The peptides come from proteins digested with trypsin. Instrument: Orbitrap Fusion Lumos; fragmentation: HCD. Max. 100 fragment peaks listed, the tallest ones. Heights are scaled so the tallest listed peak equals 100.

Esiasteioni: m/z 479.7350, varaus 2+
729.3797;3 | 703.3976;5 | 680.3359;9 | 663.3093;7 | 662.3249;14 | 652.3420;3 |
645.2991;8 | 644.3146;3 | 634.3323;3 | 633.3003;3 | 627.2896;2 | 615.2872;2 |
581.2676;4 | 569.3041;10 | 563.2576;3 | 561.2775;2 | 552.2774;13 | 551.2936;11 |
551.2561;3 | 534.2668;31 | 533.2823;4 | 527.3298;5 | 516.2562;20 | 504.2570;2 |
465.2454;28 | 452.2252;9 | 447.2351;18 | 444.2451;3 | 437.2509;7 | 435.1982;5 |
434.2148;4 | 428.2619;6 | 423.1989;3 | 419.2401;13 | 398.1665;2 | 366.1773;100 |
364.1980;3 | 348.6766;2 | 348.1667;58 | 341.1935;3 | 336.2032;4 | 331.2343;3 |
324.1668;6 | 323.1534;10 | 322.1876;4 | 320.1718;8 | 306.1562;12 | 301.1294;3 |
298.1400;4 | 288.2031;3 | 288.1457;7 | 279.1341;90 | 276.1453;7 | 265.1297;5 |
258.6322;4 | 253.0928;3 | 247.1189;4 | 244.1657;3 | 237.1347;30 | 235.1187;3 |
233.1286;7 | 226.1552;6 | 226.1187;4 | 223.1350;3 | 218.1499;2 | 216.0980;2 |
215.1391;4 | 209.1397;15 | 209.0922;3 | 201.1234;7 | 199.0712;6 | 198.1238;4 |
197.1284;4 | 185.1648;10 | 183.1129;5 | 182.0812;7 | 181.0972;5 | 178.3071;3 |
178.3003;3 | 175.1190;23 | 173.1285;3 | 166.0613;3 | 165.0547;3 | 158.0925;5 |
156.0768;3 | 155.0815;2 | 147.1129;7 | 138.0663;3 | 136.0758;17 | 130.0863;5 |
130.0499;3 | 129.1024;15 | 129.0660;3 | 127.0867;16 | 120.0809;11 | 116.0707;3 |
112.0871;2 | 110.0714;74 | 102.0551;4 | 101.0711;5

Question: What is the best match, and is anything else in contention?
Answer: EVHVSQPY, 95%

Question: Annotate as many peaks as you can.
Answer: 182.0812 (y(1)+) | 279.1341 (y(2)+) | 366.1773 (b(3)+) | 465.2454 (b(4)+) | 233.1286 (b(4)++) | 552.2774 (b(5)+) | 680.3359 (b(6)+) | 348.1667 (b(3)-H2O+) | 447.2351 (b(4)-H2O+) | 534.2668 (b(5)-H2O+) | 662.3249 (b(6)-H2O+) | 663.3093 (b(6)-NH3+) | 102.0551 (a(1)+) | 201.1234 (a(2)+) | 437.2509 (a(4)+) | 652.3420 (a(6)+) | 198.1238 (int QP-CO) | 209.1397 (int VH-CO) | 216.0980 (int SQ) | 226.1187 (int QP) | 237.1347 (int VH) | 306.1562 (int HVS-H2O) | 324.1668 (int HVS) | 336.2032 (int VHV) | 452.2252 (int HVSQ) | 101.0711 (imm(Q)) | 110.0714 (imm(H)) | 136.0758 (imm(Y))

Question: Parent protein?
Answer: Uncharacterized protein (O3P69_018790, A0AAW0SRS4), residues 195 to 202.